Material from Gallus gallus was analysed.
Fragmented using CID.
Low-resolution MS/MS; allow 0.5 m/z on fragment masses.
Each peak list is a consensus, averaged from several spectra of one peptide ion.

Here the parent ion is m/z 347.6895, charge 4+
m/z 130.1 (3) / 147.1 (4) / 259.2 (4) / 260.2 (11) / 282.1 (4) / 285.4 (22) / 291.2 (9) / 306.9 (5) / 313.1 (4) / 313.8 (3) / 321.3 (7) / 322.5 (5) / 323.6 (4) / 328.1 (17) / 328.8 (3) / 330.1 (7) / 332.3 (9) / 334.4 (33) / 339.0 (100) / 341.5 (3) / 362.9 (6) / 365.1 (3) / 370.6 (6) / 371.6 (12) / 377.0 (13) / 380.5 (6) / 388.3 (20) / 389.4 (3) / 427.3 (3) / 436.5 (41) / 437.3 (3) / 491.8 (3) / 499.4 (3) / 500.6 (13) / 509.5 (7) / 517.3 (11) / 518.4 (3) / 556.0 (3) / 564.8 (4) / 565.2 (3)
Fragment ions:
147.1 → y1
260.2 → y2
388.3 → y3
517.3 → y4
321.3 → b5++
371.6 → b6++
436.5 → b7++
291.2 → b7+++
500.6 → b8++
334.4 → b8+++
564.8 → b9++
377.0 → b9+++
285.4 → b2 or b7-H2O+++
389.4 → y3 iso1
518.4 → y4 iso1
Best hit: RKPQMTEEQIK
Confidence: very strong, 99%
Modifications: none; Elemental formula: C58H102N18O19S; Monoisotopic mass: 1386.7289 Da; Protein match: Albumin (ALB, P19121); Location: 563-573; Species: Gallus gallus; Stretches of unproven order: R1-M5